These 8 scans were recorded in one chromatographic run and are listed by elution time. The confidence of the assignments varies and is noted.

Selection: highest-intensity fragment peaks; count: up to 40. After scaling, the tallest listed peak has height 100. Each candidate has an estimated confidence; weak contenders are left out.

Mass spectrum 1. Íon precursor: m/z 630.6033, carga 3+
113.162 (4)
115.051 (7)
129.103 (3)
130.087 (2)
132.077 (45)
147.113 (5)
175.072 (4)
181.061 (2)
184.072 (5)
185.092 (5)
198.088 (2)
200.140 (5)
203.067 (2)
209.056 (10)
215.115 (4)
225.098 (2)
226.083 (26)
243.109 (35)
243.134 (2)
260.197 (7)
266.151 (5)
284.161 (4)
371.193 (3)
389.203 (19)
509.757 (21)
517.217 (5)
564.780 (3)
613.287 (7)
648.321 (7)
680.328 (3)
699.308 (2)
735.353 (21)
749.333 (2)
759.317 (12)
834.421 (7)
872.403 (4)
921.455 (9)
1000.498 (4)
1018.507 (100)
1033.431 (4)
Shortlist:
  N(deam)SSTTYSAEHEPESGYK via the M+2 peak 0.70
Matched peaks: y1 (147.113), y6 (680.328), y13(2+) (749.333), b2 (203.067), y1-H2O (129.103), y1-NH3 (130.087), a2 (175.072)

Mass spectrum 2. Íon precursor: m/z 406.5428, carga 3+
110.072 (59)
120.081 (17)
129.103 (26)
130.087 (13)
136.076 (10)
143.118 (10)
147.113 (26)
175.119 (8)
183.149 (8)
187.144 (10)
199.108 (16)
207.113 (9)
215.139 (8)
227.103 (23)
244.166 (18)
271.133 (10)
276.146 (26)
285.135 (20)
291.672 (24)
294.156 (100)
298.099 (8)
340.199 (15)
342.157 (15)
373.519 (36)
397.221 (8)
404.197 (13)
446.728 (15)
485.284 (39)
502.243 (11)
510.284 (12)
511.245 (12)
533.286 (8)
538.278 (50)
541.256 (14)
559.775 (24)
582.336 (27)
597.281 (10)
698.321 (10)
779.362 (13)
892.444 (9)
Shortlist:
  VPEITHHC(cam)PK 0.99
Chemical formula: C53H84N16O15S
Mass error: +3.5 ppm
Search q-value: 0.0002
Termini: one end was not made by the enzyme
Matched peaks: y1 (147.113), y2 (244.166), y3 (404.197), y4 (541.256), y4(2+) (271.133), y6 (779.362), y7 (892.444), y7(2+) (446.728), y8(2+) (511.245), y9(2+) (559.775), y9(3+) (373.519), y1-H2O (129.103), y1-NH3 (130.087), y8-H2O(2+) (502.243), imm(H) (110.072)

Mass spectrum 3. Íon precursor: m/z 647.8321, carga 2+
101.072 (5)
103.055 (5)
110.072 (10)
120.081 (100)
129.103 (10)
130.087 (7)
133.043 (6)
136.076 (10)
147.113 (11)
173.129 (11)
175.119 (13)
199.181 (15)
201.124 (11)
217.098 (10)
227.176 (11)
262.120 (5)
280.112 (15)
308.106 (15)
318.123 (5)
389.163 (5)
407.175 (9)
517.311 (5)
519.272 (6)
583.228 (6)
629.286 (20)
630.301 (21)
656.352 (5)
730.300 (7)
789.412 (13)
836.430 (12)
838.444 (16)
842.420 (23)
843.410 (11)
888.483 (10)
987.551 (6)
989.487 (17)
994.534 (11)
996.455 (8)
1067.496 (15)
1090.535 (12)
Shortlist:
  ILAC(cam)GFDSGVVR via the M+1 peak 0.80
Matched peaks: y1 (175.119), y5 (517.311), y8 (836.430), y9 (996.455), y10 (1067.496), b2 (227.176), a2 (199.181), imm(F) (120.081), imm(C(cam)) (133.043)

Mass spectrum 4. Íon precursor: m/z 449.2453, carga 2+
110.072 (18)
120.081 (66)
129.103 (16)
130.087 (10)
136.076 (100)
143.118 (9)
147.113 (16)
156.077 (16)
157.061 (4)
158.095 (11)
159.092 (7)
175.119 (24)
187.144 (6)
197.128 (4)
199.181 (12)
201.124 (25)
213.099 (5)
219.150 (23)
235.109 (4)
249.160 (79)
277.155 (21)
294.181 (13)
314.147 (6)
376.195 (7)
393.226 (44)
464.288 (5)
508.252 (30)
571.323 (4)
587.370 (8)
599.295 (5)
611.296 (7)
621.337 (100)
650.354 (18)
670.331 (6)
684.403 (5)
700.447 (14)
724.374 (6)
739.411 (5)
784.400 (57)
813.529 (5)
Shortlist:
  IYLDFAR 0.99
Chemical formula: C43H64N10O11
Mass error: +0.5 ppm
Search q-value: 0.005
Termini: one end was not made by the enzyme
Matched peaks: y1 (175.119), y3 (393.226), y4 (508.252), y5 (621.337), y6 (784.400), b2 (277.155), y3-NH3 (376.195), a2 (249.160), imm(F) (120.081), imm(Y) (136.076)

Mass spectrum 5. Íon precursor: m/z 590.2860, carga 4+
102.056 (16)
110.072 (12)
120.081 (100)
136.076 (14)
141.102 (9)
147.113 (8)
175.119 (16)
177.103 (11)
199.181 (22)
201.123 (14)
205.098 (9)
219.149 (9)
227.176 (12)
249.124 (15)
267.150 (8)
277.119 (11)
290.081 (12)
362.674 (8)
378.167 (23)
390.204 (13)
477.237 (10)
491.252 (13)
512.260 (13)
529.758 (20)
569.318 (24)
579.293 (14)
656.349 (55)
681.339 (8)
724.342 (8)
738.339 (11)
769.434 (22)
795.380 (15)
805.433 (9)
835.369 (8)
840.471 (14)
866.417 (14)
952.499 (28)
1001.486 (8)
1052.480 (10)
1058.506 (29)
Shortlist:
  FLHNPDAAEGFVGC(cam)ALSGTVHR via the M+3 peak 0.90
Chemical formula: C103H155N31O31S
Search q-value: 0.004
Matched peaks: y1 (175.119), y5 (569.318), y6 (656.349), y7 (769.434), y8 (840.471), b4 (512.260), b6 (724.342), b6(2+) (362.674), b7 (795.380), b8 (866.417), b10 (1052.480), GF-CO internal (177.103), LS internal (201.123), GF internal (205.098), imm(E) (102.056), imm(H) (110.072), imm(F) (120.081)

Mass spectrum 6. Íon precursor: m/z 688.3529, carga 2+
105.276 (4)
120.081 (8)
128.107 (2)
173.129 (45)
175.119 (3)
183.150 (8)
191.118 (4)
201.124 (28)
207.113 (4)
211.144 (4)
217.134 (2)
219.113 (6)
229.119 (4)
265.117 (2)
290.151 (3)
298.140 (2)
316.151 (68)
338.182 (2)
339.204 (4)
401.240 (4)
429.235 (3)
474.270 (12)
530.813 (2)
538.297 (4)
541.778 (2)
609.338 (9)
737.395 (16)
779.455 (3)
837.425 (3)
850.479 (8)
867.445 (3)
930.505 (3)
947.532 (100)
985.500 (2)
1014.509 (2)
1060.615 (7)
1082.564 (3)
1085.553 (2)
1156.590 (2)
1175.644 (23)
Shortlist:
  FAAAFYDIDTLK via the M+1 peak 0.70
Matched peaks: y7 (867.445), y8 (1014.509), y9 (1085.553), y10 (1156.590), b2 (219.113), b3 (290.151), a2 (191.118), imm(F) (120.081)

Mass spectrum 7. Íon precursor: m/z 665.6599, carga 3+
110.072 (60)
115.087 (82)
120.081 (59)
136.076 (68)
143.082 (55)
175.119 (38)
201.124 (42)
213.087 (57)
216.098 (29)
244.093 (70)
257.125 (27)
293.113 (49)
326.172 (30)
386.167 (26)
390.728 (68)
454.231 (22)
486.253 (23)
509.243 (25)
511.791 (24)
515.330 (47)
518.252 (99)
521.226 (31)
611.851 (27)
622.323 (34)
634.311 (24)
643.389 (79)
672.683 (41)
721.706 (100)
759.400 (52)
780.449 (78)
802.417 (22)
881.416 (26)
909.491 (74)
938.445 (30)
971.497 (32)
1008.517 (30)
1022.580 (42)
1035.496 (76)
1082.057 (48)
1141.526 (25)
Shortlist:
  EVYELPDIPGC(cam)VLM(ox)QSK via the M+1 peak 0.90
Chemical formula: C87H140N20O29S2
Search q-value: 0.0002
Matched peaks: y4 (509.243), y5 (622.323), y7 (881.416), y8 (938.445), y9 (1035.496), y9(2+) (518.252), b4 (521.226), b5 (634.311), y9-CH4SO (971.497), y9-CH4SO(2+) (486.253), a2 (201.124), LPD internal (326.172), imm(Y) (136.076)

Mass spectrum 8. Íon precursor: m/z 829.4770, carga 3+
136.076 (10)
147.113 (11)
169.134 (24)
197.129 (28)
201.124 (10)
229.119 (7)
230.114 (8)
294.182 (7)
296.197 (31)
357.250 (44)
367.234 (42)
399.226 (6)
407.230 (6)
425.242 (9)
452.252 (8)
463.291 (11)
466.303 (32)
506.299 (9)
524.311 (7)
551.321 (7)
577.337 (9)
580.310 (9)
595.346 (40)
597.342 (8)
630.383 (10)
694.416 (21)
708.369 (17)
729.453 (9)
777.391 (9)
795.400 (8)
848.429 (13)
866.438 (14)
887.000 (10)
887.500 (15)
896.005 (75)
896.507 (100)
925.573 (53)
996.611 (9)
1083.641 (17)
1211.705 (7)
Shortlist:
  EVPVVAVPPVGTQQSAPVVSSVPIK via the M+2 peak 0.99
Chemical formula: C113H190N28O34
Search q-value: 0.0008
Matched peaks: y1 (147.113), y3 (357.250), y6 (630.383), y7 (729.453), y9 (925.573), y9(2+) (463.291), y10 (996.611), y11 (1083.641), y12 (1211.705), y18(2+) (896.005), b2 (229.119), b4 (425.242), b5 (524.311), b6 (595.346), b7 (694.416), y18-H2O(2+) (887.000), y18-NH3(2+) (887.500), b4-H2O (407.230), b5-H2O (506.299), b6-H2O (577.337), a2 (201.124), VP-CO internal (169.134), VP internal (197.129), TQ internal (230.114), VPP internal (294.182), VPV internal (296.197), PVVA internal (367.234), PPVGT internal (452.252), PVVAV internal (466.303), PPVGTQ internal (580.310), y18(2+)+i (896.507)

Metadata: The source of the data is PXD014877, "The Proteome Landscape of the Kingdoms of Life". Sample details: organism: Gallus gallus; fraction: high-pH fraction 7. Digest: trypsin. Instrument = Q Exactive; fragmentation = HCD.